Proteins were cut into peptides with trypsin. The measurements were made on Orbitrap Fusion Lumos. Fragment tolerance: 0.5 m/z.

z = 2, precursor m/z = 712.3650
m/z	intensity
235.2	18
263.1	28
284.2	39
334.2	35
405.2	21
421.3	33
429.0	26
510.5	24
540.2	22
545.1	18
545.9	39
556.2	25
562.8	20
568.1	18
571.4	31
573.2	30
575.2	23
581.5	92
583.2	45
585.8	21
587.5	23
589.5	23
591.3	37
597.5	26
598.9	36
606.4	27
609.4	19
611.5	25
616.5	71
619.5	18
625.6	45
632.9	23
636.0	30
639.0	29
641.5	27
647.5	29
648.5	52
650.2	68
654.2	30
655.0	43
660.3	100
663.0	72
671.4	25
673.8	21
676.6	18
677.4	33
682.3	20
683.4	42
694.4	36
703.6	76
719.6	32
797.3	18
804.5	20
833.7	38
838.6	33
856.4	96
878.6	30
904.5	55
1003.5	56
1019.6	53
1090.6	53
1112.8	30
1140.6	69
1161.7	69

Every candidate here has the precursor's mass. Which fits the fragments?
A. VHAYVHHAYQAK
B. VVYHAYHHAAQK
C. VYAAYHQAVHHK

C fits best. Ion matches (b and y): 3 for A, 4 for B and 22 for C.

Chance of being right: 99%
Labelled peaks:
a2	235.2
b2	263.1
y2	284.2
b3	334.2
b4	405.2
y3	421.3
y7++	429.0
y8++	510.5
y9++	545.9
y10++	581.5
y5	591.3
y11++	663.0
p-H2O++	703.6
y6	719.6
y7	856.4
b8	904.5
b9	1003.5
y8	1019.6
y9	1090.6
b10	1140.6
y10	1161.7